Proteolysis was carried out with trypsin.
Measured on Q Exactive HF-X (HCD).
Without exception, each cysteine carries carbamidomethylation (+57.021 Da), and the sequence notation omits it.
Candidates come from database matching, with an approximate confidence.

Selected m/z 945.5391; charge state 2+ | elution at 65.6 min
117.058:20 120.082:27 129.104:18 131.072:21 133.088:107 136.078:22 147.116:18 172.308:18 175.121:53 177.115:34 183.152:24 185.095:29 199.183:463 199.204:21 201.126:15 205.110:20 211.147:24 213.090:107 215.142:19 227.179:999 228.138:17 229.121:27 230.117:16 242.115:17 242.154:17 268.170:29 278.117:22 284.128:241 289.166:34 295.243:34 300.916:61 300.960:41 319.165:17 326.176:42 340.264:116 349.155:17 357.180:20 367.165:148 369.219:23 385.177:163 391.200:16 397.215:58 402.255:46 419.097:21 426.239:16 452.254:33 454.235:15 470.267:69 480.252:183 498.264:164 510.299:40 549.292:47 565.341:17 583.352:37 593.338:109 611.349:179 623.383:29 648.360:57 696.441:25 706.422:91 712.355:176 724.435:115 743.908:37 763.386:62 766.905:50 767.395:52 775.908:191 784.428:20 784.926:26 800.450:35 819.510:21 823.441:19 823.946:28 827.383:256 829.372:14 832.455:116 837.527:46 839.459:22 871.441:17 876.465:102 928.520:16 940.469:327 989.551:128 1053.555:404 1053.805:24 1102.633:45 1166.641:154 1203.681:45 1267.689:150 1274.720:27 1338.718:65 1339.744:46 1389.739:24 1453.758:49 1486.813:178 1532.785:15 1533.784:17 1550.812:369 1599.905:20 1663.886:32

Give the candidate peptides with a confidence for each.
1) IILPDATILLDYM[Oxidation]LNR [99%]

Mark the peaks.
136.078: imm Y | 175.121: y1 | 183.152: LP-CO internal | 185.095: PD-CO internal | 199.183: a2 | 201.126: LD-CO internal | 211.147: LP internal | 213.090: PD internal | 215.142: TI internal | 227.179: b2 | 228.138: LN internal | 229.121: LD internal | 284.128: PDA internal | 289.166: y2 | 326.176: LPD internal | 340.264: b3 | 385.177: PDAT internal | 397.215: LPDA internal | 402.255: y3 | 498.264: PDATI internal | 549.292: y4 | 611.349: PDATIL internal | 623.383: b6 | 648.360: y5-CH4SO | 696.441: a7 | 706.422: b7-H2O | 712.355: y5 | 724.435: b7 | 743.908: y13-CH4SO(2+) | 763.386: y6-CH4SO | 766.905: y13-H2O(2+) | 767.395: y13-NH3(2+) | 775.908: y13(2+) | 800.450: y14-CH4SO(2+) | 819.510: b8-H2O | 823.441: y14-H2O(2+) | 823.946: y14-H2O(2+) isotope | 827.383: y6 | 832.455: y14(2+) | 837.527: b8 | 876.465: y7-CH4SO | 940.469: y7 | 989.551: y8-CH4SO | 1053.555: y8 | 1166.641: y9 | 1267.689: y10 | 1274.720: y11-CH4SO | 1338.718: y11 | 1453.758: y12 | 1486.813: y13-CH4SO | 1533.784: y13-NH3 | 1550.812: y13 | 1599.905: y14-CH4SO | 1663.886: y14

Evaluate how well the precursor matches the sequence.
The calculated m/z equals 945.5239; accordingly, the error equals +16.1 ppm.

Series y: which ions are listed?
y1, y2, y3, y4, y5, y6, y7, y8, y9, y10, y11, y12, y13 and y14.

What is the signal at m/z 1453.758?
Peak m/z 1453.758 -> y12: the last 12 residues (DATILLDYMLNR), charge 1+.